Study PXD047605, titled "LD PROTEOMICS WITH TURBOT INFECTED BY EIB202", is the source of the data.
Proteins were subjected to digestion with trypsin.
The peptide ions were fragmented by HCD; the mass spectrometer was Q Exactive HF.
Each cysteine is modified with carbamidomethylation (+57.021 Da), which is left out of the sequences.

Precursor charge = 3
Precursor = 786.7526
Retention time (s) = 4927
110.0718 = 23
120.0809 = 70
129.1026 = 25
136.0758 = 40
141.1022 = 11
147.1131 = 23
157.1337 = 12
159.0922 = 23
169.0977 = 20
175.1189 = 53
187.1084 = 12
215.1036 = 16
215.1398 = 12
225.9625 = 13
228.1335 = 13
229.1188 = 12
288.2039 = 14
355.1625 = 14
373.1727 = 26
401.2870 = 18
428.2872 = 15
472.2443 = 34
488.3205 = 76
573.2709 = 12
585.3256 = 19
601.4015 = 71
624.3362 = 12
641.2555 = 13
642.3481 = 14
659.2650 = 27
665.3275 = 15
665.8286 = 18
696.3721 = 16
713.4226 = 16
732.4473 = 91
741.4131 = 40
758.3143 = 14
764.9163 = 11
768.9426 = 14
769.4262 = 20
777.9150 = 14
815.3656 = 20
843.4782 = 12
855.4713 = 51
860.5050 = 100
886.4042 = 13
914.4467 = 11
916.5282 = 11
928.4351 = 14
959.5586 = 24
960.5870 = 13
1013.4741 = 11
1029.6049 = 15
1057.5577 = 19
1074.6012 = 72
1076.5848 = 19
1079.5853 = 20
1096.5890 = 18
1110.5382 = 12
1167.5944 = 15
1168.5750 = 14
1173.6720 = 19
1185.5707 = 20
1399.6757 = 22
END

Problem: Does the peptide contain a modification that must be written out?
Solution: No modification to report.

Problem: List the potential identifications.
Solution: SGLDVLGVGSGGGEVDVQMLSLLR
ID confidence: 0.99

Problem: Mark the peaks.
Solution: y1 (175.1189), internal DV-CO (187.1084), internal DV (215.1036), internal VQ (228.1335), internal LD (229.1188), y2 (288.2039), b4-H2O (355.1625), b4 (373.1727), y3 (401.2870), b5 (472.2443), y4 (488.3205), b6 (585.3256), y5 (601.4015), b7-H2O (624.3362), b7 (642.3481), a8 (713.4226), y6 (732.4473), b8 (741.4131), y7-NH3 (843.4782), y7 (860.5050), y9 (1074.6012), y10 (1173.6720), b14 (1185.5707), b16 (1399.6757)

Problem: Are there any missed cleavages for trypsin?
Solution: The peptide contains none.

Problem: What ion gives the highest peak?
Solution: mz=860.5050; ion=y7; description=the last 7 residues (QMLSLLR), charge 1+

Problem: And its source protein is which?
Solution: Histamine N-methyltransferase (LOC118282524, A0A8D2ZLF9), residues 333 to 356 (shared; other genes: 1).

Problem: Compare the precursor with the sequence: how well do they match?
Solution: The m/z should be 786.7493 in theory, so the error is +4.2 ppm.